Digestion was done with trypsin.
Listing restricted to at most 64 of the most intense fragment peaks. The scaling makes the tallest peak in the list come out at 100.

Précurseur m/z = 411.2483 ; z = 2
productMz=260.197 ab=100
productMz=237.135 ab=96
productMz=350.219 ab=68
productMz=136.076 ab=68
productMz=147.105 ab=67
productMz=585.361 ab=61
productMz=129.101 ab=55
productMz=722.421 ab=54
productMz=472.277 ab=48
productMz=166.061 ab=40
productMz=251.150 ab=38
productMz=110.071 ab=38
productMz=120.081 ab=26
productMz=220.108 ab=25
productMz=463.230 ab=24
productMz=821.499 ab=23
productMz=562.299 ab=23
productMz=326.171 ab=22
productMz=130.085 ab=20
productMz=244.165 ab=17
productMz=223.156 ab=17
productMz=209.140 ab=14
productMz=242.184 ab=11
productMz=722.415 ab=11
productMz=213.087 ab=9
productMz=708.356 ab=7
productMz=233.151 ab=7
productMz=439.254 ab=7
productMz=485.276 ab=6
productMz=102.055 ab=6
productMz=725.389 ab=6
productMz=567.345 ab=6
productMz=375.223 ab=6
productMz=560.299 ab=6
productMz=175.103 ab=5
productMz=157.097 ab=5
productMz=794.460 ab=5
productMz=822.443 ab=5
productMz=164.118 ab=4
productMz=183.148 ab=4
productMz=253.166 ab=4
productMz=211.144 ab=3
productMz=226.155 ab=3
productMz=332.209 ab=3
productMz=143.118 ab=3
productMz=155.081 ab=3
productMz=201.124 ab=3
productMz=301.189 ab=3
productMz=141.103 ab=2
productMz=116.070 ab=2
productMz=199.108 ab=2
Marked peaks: 260.20 is y2 | 237.14 is b2 | 350.22 is b3 | 585.36 is y5 | 129.10 is y1-H2O | 722.42 is y6 | 472.28 is y4 | 251.15 is internal HL | 110.07 is imm(H) | 463.23 is internal HLPD | 562.30 is b5 | 326.17 is internal LPD | 130.09 is y1-NH3 | 223.16 is internal HL-CO | 209.14 is a2 | 242.18 is y2-H2O | 213.09 is internal PD | 439.25 is internal LPDL | 567.35 is y5-H2O | 375.22 is y3 | 183.15 is internal LP-CO | 211.14 is internal LP | 332.21 is b3-H2O
Leading candidate: VHLPDLK, confident, 99%
Mods: none | Chemical formula: C38H64N10O10 | Calculated mass: 820.4807 Da | Precursor error: +1.7 ppm | Bonds covered: 5 of 6 | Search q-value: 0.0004 | Order taken from the database: L6-K7